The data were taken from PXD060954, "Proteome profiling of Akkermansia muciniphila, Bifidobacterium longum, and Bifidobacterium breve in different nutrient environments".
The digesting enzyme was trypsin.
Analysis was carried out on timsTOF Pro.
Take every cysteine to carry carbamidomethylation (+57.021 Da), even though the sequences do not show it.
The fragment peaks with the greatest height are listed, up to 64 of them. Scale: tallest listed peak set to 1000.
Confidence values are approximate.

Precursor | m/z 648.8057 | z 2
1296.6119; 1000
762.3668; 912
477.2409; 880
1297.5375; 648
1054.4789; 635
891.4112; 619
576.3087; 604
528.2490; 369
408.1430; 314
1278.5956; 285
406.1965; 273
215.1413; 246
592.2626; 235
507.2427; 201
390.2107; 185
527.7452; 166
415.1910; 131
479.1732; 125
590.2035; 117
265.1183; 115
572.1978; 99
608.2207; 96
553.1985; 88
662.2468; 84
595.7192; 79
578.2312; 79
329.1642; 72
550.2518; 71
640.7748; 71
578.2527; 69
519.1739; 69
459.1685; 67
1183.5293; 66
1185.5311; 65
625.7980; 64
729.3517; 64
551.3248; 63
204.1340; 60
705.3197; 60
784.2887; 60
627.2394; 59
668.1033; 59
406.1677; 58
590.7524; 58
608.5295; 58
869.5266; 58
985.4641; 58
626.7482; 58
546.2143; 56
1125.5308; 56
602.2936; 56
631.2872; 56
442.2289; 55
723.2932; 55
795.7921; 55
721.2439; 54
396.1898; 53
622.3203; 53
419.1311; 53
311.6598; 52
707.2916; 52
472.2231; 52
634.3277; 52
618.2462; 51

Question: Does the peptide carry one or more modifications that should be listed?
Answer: No, none.

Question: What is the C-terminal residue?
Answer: Arginine, symbol R.

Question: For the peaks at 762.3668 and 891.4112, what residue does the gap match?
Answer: Spacing 129.0444 -> glutamate (E), residue mass 129.0426.

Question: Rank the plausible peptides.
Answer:
* LEYEDAVSGGTR (very strong, 99%)

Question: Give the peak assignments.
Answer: 390.2107 [y4], 477.2409 [y5], 576.3087 [y6], 762.3668 [y8], 891.4112 [y9], 1054.4789 [y10], 527.7452 [y10^2], 1183.5293 [y11], 592.2626 [y11^2], 406.1965 [b3], 215.1413 [a2], 1296.6119 [parent], 479.1732 [int(YEDA)]